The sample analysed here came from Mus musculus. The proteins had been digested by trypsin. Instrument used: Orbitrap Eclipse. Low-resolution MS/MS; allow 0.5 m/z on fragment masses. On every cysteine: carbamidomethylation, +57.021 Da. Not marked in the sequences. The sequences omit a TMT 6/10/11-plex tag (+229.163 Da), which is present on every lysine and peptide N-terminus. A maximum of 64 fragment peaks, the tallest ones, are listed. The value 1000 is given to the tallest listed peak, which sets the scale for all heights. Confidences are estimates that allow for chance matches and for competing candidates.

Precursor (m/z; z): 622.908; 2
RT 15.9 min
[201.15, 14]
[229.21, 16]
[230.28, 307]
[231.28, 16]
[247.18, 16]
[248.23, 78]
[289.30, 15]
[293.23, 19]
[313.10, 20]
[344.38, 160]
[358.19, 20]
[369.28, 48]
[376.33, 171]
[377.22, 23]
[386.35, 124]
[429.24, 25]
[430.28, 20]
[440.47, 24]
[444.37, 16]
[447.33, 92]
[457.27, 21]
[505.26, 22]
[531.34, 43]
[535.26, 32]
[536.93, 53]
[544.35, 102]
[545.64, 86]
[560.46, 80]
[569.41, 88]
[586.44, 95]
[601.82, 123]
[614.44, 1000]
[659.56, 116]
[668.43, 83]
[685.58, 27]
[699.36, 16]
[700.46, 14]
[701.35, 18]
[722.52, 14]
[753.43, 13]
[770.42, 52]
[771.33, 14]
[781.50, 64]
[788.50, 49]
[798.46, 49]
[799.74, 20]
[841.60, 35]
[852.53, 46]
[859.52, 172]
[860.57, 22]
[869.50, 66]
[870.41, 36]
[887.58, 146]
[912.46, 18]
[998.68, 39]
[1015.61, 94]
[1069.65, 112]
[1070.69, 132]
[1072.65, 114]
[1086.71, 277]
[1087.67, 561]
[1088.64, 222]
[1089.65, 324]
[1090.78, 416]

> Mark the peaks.
  376.33 y1
  377.22 y1 13C
  386.35 b1
  440.47 b2-17
  447.33 y2
  457.27 b2
  560.46 y3
  569.41 b3-17
  586.44 b3
  659.56 y4
  668.43 b4-17
  685.58 b4
  781.50 b5-17
  788.50 y5
  798.46 b5
  852.53 b6-17
  859.52 y6
  860.57 y6 13C
  869.50 b6
  870.41 b6 13C

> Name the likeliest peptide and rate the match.
- RAEVLAK (confidence 99%)

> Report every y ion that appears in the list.
y1, y2, y3, y4, y5 and y6.

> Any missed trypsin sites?
1, namely after R1.

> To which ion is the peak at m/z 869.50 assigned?
The m/z 869.50 peak is b6, meaning the first 6 residues (RAEVLA), charge 1+.